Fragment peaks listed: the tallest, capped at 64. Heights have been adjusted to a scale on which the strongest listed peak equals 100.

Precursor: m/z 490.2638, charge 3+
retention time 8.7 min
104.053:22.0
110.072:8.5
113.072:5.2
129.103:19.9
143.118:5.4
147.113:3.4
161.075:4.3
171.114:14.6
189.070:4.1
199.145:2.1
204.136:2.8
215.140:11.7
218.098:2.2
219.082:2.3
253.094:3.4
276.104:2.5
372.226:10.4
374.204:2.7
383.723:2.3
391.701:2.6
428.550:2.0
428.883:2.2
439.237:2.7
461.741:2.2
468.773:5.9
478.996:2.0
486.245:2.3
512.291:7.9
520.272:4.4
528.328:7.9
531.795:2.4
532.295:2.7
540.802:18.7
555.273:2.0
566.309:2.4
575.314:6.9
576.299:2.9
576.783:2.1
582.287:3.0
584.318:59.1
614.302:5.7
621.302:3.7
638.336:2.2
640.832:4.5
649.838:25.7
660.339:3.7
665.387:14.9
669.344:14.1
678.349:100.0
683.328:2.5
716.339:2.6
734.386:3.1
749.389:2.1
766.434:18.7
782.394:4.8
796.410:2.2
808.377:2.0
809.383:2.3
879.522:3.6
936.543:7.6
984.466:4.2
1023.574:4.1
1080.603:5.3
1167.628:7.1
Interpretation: IGMSGSGLTHRPAGK
Chance of being right: 99%
Molecular formula: C61H105N21O19S | Species: Acididesulfobacillus acetoxydans | Neutral mass: 1467.770 Da | Residues whose order the peaks leave open: P12-A13
Peak annotations:
Imm-M	104.053
Imm-H	110.072
y1-H2O	129.103
a2	143.118
y1	147.113
internal GM-CO	161.075
b2	171.114
internal GM	189.070
y2	204.136
internal LT	215.140
internal MS	219.082
internal GMS	276.104
y4	372.226
y7²⁺	383.723
y9²⁺	468.773
y10²⁺	512.291
y5	528.328
y11-H2O²⁺	531.795
y11-H2O²⁺ isotope	532.295
y11²⁺	540.802
y12-H2O²⁺	575.314
y12²⁺	584.318
y13-H2O²⁺	640.832
y13²⁺	649.838
y6	665.387
y14-H2O²⁺	669.344
y14²⁺	678.349
y7	766.434
y8	879.522
y9	936.543
y10	1023.574
y11	1080.603
y12	1167.628

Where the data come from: Species: Acididesulfobacillus acetoxydans. Sample conditions: strain: DSM 29876; material: cells; medium: anoxic basal medium with glycerol and yeast extract; time: mid-exponential phase; treatment: nitrate as electron acceptor (20 mM nitrate). Digestion of the proteins employed trypsin. MS/MS on Orbitrap Exploris 480, fragmentation by HCD.